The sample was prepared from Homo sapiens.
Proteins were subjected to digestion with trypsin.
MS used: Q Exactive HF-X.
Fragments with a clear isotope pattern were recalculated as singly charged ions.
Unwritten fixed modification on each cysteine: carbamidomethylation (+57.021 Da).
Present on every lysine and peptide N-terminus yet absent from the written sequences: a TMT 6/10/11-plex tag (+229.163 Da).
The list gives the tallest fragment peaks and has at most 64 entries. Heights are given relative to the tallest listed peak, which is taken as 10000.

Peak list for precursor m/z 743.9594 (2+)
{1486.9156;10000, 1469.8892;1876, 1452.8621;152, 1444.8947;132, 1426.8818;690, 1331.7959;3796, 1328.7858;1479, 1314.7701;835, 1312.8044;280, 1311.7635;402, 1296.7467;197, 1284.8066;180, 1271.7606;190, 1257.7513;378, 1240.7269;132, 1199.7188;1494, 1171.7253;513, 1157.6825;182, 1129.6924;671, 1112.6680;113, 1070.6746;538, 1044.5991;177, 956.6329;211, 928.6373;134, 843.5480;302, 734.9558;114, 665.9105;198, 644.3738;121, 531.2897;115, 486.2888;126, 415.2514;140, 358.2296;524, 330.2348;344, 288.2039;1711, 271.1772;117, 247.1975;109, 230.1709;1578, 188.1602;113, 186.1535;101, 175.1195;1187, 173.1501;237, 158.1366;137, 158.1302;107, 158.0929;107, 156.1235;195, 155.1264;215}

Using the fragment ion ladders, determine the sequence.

A neutral mass of 1485.904 Da follows from the precursor at m/z 743.9594 with charge 2+.

y ladder from the C-terminus, baseline water + proton = 19.018:
y1 175.1195: +156.1017 = R
y2 288.2039: +113.0844 = L/I
y4 531.2897: +243.0858 = a gap that may be D + Q, or E + N, or G + W (this step gives no order)
y5 644.3738: +113.0841 = L/I
y? 1129.6924: +485.3186 = a gap that may be K(+229.16) + Q (this step gives no order)
Taking the last y ion from MH+ leaves 357.22 = Q with the terminal +229.16

Start at 1.007 (a proton) and follow the b series from the N-terminus:
b1 358.2296: +357.2223 = Q with the terminal +229.16
b2 415.2514: +57.0218 = G
b3 486.2888: +71.0374 = A
b4 843.5480: +357.2592 = K(+229.16)
b5 956.6329: +113.0849 = L/I
b6 1070.6746: +114.0417 = N
b7 1199.7188: +129.0442 = E
b8 1312.8044: +113.0856 = L/I
Remainder from the last b ion to MH+ minus water: 156.10 = R

The matching peptide is QGAKINEIR; 1485.903 Da is its calculated mass. Telling L from I takes more than these masses.

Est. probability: 99%
Fragment ions: [(175.1195, "y(1)"), (288.2039, "y(2)"), (531.2897, "y(4)"), (644.3738, "y(5)"), (1129.6924, "y(8)"), (358.2296, "b(1)"), (415.2514, "b(2)"), (486.2888, "b(3)"), (843.5480, "b(4)"), (956.6329, "b(5)"), (1070.6746, "b(6)"), (1199.7188, "b(7)"), (1312.8044, "b(8)"), (158.0929, "y(1)-NH3"), (271.1772, "y(2)-NH3"), (1112.6680, "y(8)-NH3"), (330.2348, "a(1)"), (928.6373, "a(5)"), (1171.7253, "a(7)"), (1284.8066, "a(8)"), (734.9558, "prec-H2O++"), (1486.9156, "prec"), (230.1709, "whole tag")]